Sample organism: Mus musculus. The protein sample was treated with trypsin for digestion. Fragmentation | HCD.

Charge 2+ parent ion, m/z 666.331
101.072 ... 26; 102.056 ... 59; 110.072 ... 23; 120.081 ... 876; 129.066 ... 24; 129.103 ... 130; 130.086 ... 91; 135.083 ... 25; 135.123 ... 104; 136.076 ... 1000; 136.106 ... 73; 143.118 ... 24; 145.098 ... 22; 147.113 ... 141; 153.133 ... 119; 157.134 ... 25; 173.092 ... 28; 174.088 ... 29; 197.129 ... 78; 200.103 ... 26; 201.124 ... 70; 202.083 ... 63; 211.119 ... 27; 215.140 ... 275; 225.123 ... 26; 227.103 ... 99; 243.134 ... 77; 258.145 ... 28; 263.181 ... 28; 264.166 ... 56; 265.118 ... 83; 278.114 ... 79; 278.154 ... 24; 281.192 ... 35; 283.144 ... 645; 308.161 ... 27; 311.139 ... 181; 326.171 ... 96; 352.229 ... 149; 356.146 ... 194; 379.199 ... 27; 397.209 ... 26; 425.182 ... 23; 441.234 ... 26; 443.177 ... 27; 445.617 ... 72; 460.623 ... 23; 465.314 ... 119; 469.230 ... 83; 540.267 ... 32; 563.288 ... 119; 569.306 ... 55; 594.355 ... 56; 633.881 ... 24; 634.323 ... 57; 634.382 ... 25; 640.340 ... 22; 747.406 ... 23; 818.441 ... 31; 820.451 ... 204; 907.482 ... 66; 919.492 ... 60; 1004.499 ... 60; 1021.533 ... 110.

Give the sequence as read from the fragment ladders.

With a charge of 2+, the precursor at m/z 666.331 amounts to 1330.647 Da as a neutral molecule.

In the y series, reading runs from the C-terminus and begins at water plus a proton (19.018):
y1 153.133: +134.115 = K(+6.02)
y2 281.192: +128.059 = Q
y3 352.229: +71.037 = A
y4 465.314: +113.085 = L/I
y5 594.355: +129.041 = E
y7 820.451: +226.096 = tentatively E + P, order unknown
y8 907.482: +87.031 = S
y9 1021.533: +114.051 = N
The whole peptide (MH+) lies 310.12 above the last y ion, matching tentatively F + Y, order unknown

b ladder as read from the N-terminus, with a proton (1.007) as the base:
b2 311.139: +310.132 = tentatively F + Y, order unknown
b3 425.182: +114.043 = N

These singly charged ions give only part of the sequence: [gap 310.132]NS[gap 226.096]ELAQK(+6). L is written for L/I.

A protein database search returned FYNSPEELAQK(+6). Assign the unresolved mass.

310.132: FY, 310.132 by calculation
226.096: PE, 226.095 by calculation
The whole peptide comes to 1330.650 Da, against 1330.647 measured.

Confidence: almost certain
Peak assignments: 101.07 [Imm-Q] | 102.06 [Imm-E] | 120.08 [Imm-F] | 135.12 [y1-H2O] | 136.08 [Imm-Y] | 136.11 [y1-NH3] | 153.13 [y1] | 174.09 [internal NS-CO] | 200.10 [internal AQ] | 202.08 [internal NS] | 215.14 [internal EL-CO] | 225.12 [internal EL-H2O] | 227.10 [internal PE] | 243.13 [internal EL] | 263.18 [y2-H2O] | 264.17 [y2-NH3] | 278.11 [internal YN] | 281.19 [y2] | 283.14 [a2] | 311.14 [b2] | 352.23 [y3] | 356.15 [internal PEE] | 425.18 [b3] | 443.18 [internal SPEE] | 465.31 [y4] | 469.23 [internal PEEL] | 540.27 [internal PEELA] | 594.36 [y5] | 820.45 [y7] | 907.48 [y8] | 1004.50 [y9-NH3] | 1021.53 [y9]